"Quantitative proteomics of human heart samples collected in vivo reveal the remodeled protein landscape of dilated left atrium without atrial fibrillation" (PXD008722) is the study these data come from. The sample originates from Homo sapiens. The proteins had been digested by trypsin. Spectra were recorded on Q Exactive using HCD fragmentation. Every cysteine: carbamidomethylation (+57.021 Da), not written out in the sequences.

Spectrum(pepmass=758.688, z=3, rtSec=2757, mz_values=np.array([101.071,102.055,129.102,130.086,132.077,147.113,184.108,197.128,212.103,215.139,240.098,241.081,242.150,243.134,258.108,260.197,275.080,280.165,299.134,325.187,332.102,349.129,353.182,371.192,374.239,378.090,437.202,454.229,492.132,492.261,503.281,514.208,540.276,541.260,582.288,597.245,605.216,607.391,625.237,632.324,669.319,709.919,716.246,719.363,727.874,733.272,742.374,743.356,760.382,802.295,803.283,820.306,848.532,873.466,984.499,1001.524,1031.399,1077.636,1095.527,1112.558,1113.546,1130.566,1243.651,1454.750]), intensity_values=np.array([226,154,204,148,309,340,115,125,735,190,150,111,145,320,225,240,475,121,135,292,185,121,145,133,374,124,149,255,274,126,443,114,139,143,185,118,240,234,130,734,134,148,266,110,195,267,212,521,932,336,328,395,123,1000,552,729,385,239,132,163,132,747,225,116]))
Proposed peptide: NCGCLGASPNLEQLQEENLK, very high
Modified residues: only the fixed ones; Chemical formula: C92H152N28O35S2; Theoretical neutral mass: 2273.0416 Da; Share of listed intensity explained: 85%; From protein: Arginine--tRNA ligase, cytoplasmic (RARS1, P54136); Organism: Homo sapiens; Precursor neutral mass: 2273.042 Da
Identified fragments: Q immonium (101.07); E immonium (102.06); y1-H2O (129.10); y1-NH3 (130.09); y1 (147.11); int PN-CO (184.11); int PN (212.10); int LE-CO (215.14); int EQ-H2O (240.10); int QL (242.15); int LE (243.13); int EQ (258.11); y2 (260.20); b2 (275.08); int SPN (299.13); int PNL (325.19); b3 (332.10); int LEQ-H2O (353.18); int LEQ (371.19); y3 (374.24); int CGC (378.09); int PNLE (454.23); b4 (492.13); y8-H2O 2+ (492.26); y4 (503.28); int PNLEQ (582.29); b5 (605.22); y5 (632.32); b7-NH3 (716.25); y12-NH3 2+ (719.36); y12 2+ (727.87); b7 (733.27); y6-H2O (742.37); y6-NH3 (743.36); y6 (760.38); b8-H2O (802.30); b8-NH3 (803.28); b8 (820.31); y7 (873.47); y8-NH3 (984.50); y8 (1001.52); b10 (1031.40); y9-H2O (1112.56); y9-NH3 (1113.55); y9 (1130.57); y10 (1243.65); y12 (1454.75)